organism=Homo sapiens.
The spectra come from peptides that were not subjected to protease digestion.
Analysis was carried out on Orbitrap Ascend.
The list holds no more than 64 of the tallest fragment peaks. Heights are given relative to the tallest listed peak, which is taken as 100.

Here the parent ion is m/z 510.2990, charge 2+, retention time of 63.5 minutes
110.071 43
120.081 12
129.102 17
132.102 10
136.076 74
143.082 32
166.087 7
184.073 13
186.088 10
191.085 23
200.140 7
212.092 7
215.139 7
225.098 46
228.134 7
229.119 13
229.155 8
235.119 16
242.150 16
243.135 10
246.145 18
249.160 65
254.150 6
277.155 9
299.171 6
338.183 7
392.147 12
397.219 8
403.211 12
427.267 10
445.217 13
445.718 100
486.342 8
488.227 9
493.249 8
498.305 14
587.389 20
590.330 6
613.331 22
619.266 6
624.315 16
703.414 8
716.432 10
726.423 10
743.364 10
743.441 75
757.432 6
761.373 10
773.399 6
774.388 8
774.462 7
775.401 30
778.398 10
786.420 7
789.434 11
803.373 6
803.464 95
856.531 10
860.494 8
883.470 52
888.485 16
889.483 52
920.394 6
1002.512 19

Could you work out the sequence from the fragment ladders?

For the precursor at m/z 510.2990 in charge state 2+, the neutral mass is 1018.583 Da.

y ions, from the C-terminus, starting at water plus a proton (19.018):
y1 132.102: +113.084 = L/I
y2 246.145: +114.043 = N
y(n) 743.441: +497.296 = an open gap
y(n) 856.531: +113.090 = L/I
From the last y ion to the intact peptide (MH+): 163.06 = Y

Beginning at a proton (1.007), read the b ions from the N-terminus:
b2 277.155: +276.148 = a gap consistent with L/I + Y
b(n) 590.330: +313.175 = an open gap
b(n) 703.414: +113.084 = L/I
Step from the final b ion to the whole peptide (MH+ - H2O): 298.17 = an open gap

Between the cleavages of b 703.414 and y 246.145, by the precursor mass: 71.04 = A

Reading, N- to C-terminus: YL[313.175 Da]LANL (unresolved stretches are given as masses). Read L as L or I.

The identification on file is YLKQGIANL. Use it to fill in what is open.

The gap of 313.175 is KQG, calculated 313.175.
Calculated mass 1018.581 Da; observed 1018.583 Da.

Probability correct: 99%
Identified fragments:
- 132.102: y1 +L
- 246.145: y2 +N
- 743.441: y7
- 856.531: y8 +L
- 277.155: b2 +YL
- 590.330: b5 +KQG
- 703.414: b6 +I
- 228.134: y2-H2O
- 229.119: y2-NH3
- 299.171: y3-H2O
- 757.432: b7-NH3
- 249.160: a2
- 242.150: internal GIA
- 427.267: internal LKQG
- 136.076: Y immonium